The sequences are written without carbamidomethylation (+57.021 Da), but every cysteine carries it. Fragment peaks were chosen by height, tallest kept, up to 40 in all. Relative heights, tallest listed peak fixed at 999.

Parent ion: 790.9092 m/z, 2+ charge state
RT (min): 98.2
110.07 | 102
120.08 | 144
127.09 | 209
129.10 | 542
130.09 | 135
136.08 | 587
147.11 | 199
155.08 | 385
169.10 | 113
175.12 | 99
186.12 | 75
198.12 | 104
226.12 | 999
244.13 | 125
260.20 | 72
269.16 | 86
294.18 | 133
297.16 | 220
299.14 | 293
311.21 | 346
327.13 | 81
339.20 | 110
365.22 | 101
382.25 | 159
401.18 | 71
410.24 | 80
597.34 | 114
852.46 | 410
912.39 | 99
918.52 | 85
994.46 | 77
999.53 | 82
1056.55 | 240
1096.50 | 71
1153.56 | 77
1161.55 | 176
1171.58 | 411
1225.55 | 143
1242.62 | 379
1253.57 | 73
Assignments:
imm(H) 110.07
imm(F) 120.08
a2 127.09
y1-H2O 129.10
y1-NH3 130.09
y1 147.11
b2 155.08
PA internal 169.10
a3 198.12
b3 226.12
y2 260.20
a4 311.21
b4 339.20
a5 382.25
b5 410.24
y5 597.34
y8 852.46
y9 999.53
y10 1056.55
y11-H2O 1153.56
y11 1171.58
y12 1242.62
Top candidate: GPALAN(+0.98)GFPSAHEALK (99%)
Mods: deamidation on N6; Chemical formula: C71H109N19O22; Monoisotopic mass: 1579.7995 Da; Organism: Homo sapiens; Order not shown by the fragments: G1-P2, P9-A11, H12-A14

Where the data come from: Derived from Homo sapiens. Sample conditions: material: cell line; strain: CAOV3. The enzyme used for digestion was trypsin. Precursor fragmentation: HCD.